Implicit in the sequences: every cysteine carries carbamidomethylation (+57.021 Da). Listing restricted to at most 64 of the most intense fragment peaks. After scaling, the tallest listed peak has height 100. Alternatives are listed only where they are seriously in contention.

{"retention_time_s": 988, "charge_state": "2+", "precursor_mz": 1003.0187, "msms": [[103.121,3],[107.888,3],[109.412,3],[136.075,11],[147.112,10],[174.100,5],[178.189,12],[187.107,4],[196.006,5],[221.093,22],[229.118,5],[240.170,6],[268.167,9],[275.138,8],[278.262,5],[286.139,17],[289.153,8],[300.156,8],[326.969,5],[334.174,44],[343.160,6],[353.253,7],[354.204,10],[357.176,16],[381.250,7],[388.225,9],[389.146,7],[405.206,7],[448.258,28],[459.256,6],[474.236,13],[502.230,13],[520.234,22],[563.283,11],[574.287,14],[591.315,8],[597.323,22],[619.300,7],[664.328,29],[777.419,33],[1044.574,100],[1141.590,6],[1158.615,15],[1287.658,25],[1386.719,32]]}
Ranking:
1. YGLADVVENPGIITDIGMK, 99%
Mods: none; Monoisotopic mass: 2004.0238 Da; Precursor error: -0.5 ppm; Bonds covered: 13 of 18; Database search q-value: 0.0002; Measured neutral mass: 2004.023 Da; Order not fixed by the main ion series: Y1-G2, P10-I12, I16-M18
Fragment assignments:
y1 +K: 147.112
y4 +IGM: 448.258
y5 +D: 563.283
y6 +T: 664.328
y7 +I: 777.419
y10 +PGI: 1044.574
y11 +N: 1158.615
y12 +E: 1287.658
y13 +V: 1386.719
b2 +YG: 221.093
b3 +L: 334.174
b4 +A: 405.206
b5 +D: 520.234
b6 +V: 619.300
y11-NH3: 1141.590
b5-H2O: 502.230
VE internal: 229.118
ADV internal: 286.139
VEN internal: 343.160
GLAD internal: 357.176
PGII internal: 381.250
PGIITD internal: 597.323
imm(Y): 136.075

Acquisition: Enzyme used for proteolysis: trypsin. The mass spectrometer used for acquisition was Orbitrap Fusion Lumos.